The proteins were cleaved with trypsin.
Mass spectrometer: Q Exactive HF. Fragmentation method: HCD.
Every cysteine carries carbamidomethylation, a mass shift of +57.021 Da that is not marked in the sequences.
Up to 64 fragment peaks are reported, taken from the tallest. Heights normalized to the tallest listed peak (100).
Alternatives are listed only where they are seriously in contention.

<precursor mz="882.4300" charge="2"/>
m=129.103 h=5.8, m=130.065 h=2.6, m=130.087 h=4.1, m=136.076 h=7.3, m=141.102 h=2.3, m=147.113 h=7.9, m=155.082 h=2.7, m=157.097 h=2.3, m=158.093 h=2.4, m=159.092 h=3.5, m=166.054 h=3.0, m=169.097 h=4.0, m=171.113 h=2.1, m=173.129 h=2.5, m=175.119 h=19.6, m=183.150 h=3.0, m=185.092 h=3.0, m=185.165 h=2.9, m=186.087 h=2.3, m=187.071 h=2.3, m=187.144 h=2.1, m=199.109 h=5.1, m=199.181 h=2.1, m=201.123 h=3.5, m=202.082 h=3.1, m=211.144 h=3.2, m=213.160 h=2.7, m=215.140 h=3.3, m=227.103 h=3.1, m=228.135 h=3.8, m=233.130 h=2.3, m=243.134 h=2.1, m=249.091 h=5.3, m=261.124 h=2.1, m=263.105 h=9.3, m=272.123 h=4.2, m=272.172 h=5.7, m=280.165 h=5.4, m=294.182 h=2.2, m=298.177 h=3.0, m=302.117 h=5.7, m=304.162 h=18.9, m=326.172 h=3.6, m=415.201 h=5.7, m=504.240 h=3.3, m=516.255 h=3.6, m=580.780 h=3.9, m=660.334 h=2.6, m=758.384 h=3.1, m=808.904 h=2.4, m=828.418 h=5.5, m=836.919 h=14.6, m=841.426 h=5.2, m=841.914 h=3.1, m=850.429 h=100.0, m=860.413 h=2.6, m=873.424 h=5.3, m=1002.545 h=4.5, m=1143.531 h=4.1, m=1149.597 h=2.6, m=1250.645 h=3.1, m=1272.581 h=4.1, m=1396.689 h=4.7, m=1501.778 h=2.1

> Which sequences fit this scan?
  M(+15.99)TLLEEELERAEER 0.99

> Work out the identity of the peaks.
y1-NH3 158.093, y1 175.119, b2-CH4SO 185.092, b2 249.091, b3-CH4SO 298.177, y2 304.162, y4 504.240, y8++ 516.255, y9++ 580.780, y5 660.334, y12++ 758.384, y13++ 808.904, prec-CH4SO++ 850.429, prec-H2O++ 873.424, y9-NH3 1143.531, y10-NH3 1272.581, b12-CH4SO 1396.689

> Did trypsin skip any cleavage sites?
Cleavage was missed after R10, for a total of 1.

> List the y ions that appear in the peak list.
y1, y2, y4, y5, y8, y9, y12 and y13.

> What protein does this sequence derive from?
Tropomyosin isoforms a/b/d/f (lev-11, Q22866, Caenorhabditis elegans), residues 92 to 105.